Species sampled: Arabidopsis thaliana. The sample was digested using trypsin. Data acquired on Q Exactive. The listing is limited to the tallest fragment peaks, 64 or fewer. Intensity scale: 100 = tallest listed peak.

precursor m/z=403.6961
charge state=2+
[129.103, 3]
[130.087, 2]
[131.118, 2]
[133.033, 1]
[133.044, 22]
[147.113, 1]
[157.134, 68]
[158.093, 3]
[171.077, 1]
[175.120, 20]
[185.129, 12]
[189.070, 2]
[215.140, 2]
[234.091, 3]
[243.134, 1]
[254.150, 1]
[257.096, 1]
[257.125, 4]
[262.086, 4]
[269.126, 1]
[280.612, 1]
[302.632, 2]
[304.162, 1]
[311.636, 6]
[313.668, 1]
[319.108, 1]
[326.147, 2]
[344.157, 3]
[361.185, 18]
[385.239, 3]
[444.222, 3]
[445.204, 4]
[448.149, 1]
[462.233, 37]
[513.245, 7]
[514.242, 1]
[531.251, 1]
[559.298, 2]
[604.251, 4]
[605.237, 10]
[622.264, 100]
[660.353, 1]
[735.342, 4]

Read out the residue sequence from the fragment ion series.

Precursor at m/z 403.6961 and 2+, hence neutral mass 805.378 Da.

y ions read from the C-terminal end; the starting point is water plus a proton (19.018):
y1 175.120: +156.102 = R
y2 304.162: +129.042 = E
y3 361.185: +57.023 = G
y4 462.233: +101.048 = T
y5 622.264: +160.031 = C(+57.02)
y6 735.342: +113.078 = L/I
Gap from the last y ion to MH+: 71.04 = A

The peptide assignment is ALC[Carbamidomethyl]TGER, for which the calculated mass is 805.375 Da. Note that the steps do not separate L from I.

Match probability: 0.99
Peak assignments:
- 133.044: imm. C(cam)
- 157.134: a2
- 158.093: y1-NH3
- 175.120: y1
- 185.129: b2
- 234.091: C[Carbamidomethyl]T-CO internal
- 262.086: C[Carbamidomethyl]T internal
- 302.632: y5-H2O^2
- 304.162: y2
- 311.636: y5^2
- 319.108: C[Carbamidomethyl]TG internal
- 344.157: y3-NH3
- 361.185: y3
- 444.222: y4-H2O
- 445.204: y4-NH3
- 448.149: C[Carbamidomethyl]TGE internal
- 462.233: y4
- 604.251: y5-H2O
- 605.237: y5-NH3
- 622.264: y5
- 735.342: y6